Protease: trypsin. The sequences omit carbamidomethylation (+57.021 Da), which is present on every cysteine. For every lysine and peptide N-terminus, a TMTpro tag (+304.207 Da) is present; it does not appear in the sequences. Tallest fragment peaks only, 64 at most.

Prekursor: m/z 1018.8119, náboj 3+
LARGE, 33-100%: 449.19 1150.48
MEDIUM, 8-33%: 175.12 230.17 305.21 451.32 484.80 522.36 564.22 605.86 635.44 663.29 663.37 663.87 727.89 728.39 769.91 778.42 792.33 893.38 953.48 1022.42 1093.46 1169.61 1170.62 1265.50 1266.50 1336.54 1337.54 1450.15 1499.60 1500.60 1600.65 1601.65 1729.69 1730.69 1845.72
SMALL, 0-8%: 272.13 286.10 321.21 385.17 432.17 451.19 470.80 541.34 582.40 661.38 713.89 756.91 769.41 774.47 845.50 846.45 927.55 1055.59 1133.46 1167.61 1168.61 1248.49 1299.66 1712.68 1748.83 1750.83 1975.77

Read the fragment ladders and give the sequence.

Precursor at m/z 1018.8119 and 3+, hence neutral mass 3053.414 Da.

Starting from water plus a proton (19.018), the y series reads from the C-terminus:
y1 175.12: +156.10 = R
y3 449.19: +274.07 = a gap consistent with C(+57.02) + N
y4 564.22: +115.03 = D
y5 663.29: +99.07 = V
y6 792.33: +129.04 = E
y7 893.38: +101.05 = T
y8 1022.42: +129.04 = E
y9 1093.46: +71.04 = A
y10 1150.48: +57.02 = G
y11 1265.50: +115.02 = D
y12 1336.54: +71.04 = A
y13 1499.60: +163.06 = Y
y14 1600.65: +101.05 = T
y15 1729.69: +129.04 = E
Between the last y ion and the whole peptide (MH+): 1324.73 = an open gap

Putting the steps together: [1324.73]ETYADGAETEVD[274.07]R. This is not a full sequence.

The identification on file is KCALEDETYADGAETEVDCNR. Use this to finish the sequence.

1324.73 Da is [TMTpro]-K[TMTpro]C[Carbamidomethyl]ALED, whose residues add up to 1324.731.
274.07 Da is C[Carbamidomethyl]N, whose residues add up to 274.074.
Calculated mass 3053.420 Da; observed 3053.414 Da.

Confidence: secure
Peak annotations: 175.12 y1, 272.13 y2-NH3, 305.21 tag ion, 432.17 y3-NH3, 449.19 y3, 484.80 b3++, 541.34 b4++, 564.22 y4, 605.86 b5++, 663.29 y5, 663.37 b6++, 663.87 b6++ 13C, 727.89 b7++, 728.39 b7++ 13C, 769.41 b8-H2O++, 778.42 b8++, 792.33 y6, 893.38 y7, 1022.42 y8, 1093.46 y9, 1133.46 y10-NH3, 1150.48 y10, 1248.49 y11-NH3, 1265.50 y11, 1266.50 y11 13C, 1336.54 y12, 1337.54 y12 13C, 1499.60 y13, 1500.60 y13 13C, 1600.65 y14, 1601.65 y14 13C, 1729.69 y15, 1730.69 y15 13C